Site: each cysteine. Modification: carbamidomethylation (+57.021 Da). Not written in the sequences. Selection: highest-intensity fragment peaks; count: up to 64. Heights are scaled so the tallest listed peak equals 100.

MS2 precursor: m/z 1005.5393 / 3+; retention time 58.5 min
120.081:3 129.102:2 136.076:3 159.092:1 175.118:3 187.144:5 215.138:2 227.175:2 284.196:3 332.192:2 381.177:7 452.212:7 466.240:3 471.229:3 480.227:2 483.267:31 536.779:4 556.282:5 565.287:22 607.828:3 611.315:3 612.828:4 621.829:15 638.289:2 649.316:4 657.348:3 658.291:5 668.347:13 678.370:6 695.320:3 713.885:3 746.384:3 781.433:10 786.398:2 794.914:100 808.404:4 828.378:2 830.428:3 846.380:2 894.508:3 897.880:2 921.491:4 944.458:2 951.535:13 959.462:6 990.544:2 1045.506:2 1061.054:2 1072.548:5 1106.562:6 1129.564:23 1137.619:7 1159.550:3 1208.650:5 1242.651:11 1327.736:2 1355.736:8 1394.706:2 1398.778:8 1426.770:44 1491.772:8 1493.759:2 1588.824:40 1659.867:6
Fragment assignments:
175.118,y1 +R
483.267,y4 +PPN
668.347,y6 +GQ
781.433,y7 +L
894.508,y8 +I
951.535,y9 +G
1137.619,y10 +W
1208.650,y11 +A
1394.706,y13 +GE
1491.772,y14 +P
746.384,y14++
1588.824,y15 +P
794.914,y15++
1659.867,y16 +A
830.428,y16++
658.291,b6
846.380,b8 +ST
959.462,b9 +L
480.227,b9++
1072.548,b10 +L
536.779,b10++
1129.564,b11 +G
565.287,b11++
1242.651,b12 +L
621.829,b12++
1355.736,b13 +L
678.370,b13++
1426.770,b14 +A
713.885,b14++
1061.054,b21++
466.240,y4-NH3
786.398,y15-NH3++
471.229,b9-H2O++
556.282,b11-H2O++
612.828,b12-H2O++
1327.736,a13
1398.778,a14
187.144,int TL-CO
215.138,int TL
227.175,int LL
284.196,int LLG
381.177,int PPGE
452.212,int PPGEA
638.289,int PPGEAW
159.092,imm W
Best hit: SRPMAN[+0.9840]STLLGLLAPPGEAWGILGQPPNR (0.99)
Mods: deamidation on N6
Chemical formula: C134H216N38O39S
Monoisotopic mass: 3013.5808 Da
Precursor mass error: +5.1 ppm
Explained intensity: 90%
Protein match: Neurexophilin-3 (NXPH3, O95157)
Location: 57-85

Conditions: Origin (species): Homo sapiens. Digestion of the proteins employed trypsin. Fragmentation by HCD.